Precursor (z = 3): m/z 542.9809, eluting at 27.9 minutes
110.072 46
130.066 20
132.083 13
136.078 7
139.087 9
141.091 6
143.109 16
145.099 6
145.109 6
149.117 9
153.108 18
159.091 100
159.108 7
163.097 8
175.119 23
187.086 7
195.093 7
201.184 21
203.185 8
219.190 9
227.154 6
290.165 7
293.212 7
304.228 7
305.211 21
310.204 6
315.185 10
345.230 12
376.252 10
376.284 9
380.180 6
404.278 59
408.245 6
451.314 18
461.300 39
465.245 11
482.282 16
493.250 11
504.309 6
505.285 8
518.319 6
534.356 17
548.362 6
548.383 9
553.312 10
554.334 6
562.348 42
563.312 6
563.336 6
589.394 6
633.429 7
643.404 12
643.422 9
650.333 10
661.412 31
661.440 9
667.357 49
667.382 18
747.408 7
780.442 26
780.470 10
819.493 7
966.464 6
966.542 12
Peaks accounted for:
- y1 +R, 175.119
- y3 +GL, 345.230
- y4 +H, 482.282
- y5 +A, 553.312
- y6 +N, 667.357
- y7 +I, 780.442
- y8 +W, 966.542
- b1 +(+304.21)-V, 404.278
- b2 +G, 461.300
- b3 +T, 562.348
- b4 +V, 661.412
- y6-NH3, 650.333
- b4-H2O, 643.404
- a1, 376.284
- a3, 534.356
- H immonium, 110.072
- W immonium, 159.091
- tag ion, 305.211
First choice: (+304.21)-VGTVWINAHGLR [very high, 99%]
Modified residues: an iTRAQ 8-plex tag on the N-terminus
Molecular formula: C67[13C]7H119N22[15N]O18
Calculated mass: 1625.9309 Da
Share of listed intensity explained: 56%
Protein match: Aldehyde dehydrogenase domain-containing protein (ALDH16A1, A0ABI7Z6V8)
Residues: 447-458
Measured neutral mass: 1625.921 Da
Residues the ladder does not order: G10-L11

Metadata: Organism(s): Felis catus. The sample: time: 7 days post-infection. Proteins were subjected to digestion with trypsin. Analysis was carried out on TripleTOF 5600.